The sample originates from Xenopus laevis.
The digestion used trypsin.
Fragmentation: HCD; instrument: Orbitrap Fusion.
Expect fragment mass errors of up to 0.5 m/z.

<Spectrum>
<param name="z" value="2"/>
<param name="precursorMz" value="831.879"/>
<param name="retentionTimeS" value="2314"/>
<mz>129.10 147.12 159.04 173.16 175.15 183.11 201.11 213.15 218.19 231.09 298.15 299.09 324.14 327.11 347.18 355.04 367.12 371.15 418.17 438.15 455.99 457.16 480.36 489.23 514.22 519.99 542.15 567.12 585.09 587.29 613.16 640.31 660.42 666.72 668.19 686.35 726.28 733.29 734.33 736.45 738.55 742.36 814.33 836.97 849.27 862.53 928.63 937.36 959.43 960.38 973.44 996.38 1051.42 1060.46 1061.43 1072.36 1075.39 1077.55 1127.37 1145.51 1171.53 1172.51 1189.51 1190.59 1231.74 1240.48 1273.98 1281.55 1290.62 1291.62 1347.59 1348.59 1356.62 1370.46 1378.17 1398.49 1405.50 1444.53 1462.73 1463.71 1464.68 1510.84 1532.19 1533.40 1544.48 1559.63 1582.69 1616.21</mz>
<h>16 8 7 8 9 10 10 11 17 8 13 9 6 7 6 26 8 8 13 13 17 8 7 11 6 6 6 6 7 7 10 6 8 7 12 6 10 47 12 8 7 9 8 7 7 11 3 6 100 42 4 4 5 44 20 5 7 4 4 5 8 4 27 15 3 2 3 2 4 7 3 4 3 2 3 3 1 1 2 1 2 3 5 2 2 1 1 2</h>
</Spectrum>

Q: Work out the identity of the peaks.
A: 147.12 -> y1 +K | 218.19 -> y2 +A | 347.18 -> y3 +E | 418.17 -> y4 +A | 489.23 -> y5 +A | 733.29 -> y7 +PF | 862.53 -> y8 +E | 959.43 -> y9 +P | 480.36 -> y9 2+ | 1060.46 -> y10 +T | 1189.51 -> y11 +E | 1290.62 -> y12 +T | 1347.59 -> y13 +G | 129.10 -> y1-H2O | 1171.53 -> y11-H2O | 1444.53 -> y14-H2O | 183.11 -> b2-H2O | 298.15 -> b3-H2O | 355.04 -> b4-H2O | 455.99 -> b5-H2O | 585.09 -> b6-H2O | 686.35 -> b7-H2O | 173.16 -> a2 | 201.11 -> b2 or y2-NH3 | 734.33 -> y7 M+1 | 960.38 -> y9 M+1 | 1061.43 -> y10 M+1 | 1190.59 -> y11 M+1

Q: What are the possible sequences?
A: EADGTETPEPFAAEAK (confidence 99%)

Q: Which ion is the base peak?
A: Assignment for m/z 959.43: y9, i.e. the last 9 residues (PEPFAAEAK), charge 1+.

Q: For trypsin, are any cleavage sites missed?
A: Zero missed sites.

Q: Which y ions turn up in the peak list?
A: y1, y2, y3, y4, y5, y7, y8, y9, y10, y11, y12 and y13.